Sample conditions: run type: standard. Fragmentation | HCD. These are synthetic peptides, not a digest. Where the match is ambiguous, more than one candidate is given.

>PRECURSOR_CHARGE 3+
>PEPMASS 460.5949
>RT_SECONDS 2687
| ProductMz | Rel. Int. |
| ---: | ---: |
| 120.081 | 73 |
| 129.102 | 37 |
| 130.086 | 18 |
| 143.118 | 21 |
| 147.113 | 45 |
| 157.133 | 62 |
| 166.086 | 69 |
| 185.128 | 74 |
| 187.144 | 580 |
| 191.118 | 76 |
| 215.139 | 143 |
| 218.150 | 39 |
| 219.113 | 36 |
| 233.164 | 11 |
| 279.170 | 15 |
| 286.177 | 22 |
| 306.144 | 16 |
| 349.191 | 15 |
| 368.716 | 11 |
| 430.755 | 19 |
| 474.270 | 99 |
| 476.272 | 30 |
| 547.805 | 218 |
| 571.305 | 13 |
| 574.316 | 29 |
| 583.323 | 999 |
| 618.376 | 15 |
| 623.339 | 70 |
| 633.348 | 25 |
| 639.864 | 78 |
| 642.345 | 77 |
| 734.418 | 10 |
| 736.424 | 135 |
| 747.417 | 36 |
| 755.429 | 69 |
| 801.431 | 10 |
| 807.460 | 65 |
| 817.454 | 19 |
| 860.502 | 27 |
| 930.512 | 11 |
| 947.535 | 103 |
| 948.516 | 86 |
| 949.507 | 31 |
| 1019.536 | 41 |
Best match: TLAFSIERIMAK (prob. 0.99)
Modifications: none
Formula: C62H106N16O17S
Theoretical neutral mass: 1378.7643 Da
Bond coverage: 10 of 11
Identified fragments: 147.113: y1 | 218.150: y2 | 349.191: y3 | 618.376: y5 | 747.417: y6 | 860.502: y7 | 430.755: y7^2 | 947.535: y8 | 474.270: y8^2 | 547.805: y9^2 | 583.323: y10^2 | 639.864: y11^2 | 215.139: b2 | 286.177: b3 | 129.102: y1-18 | 130.086: y1-17 | 930.512: y8-17 | 574.316: y10-18^2 | 187.144: a2 | 157.133: int LA-28 | 185.128: int LA | 191.118: int AF-28 | 219.113: int AF | 306.144: int AFS | 120.081: imm. F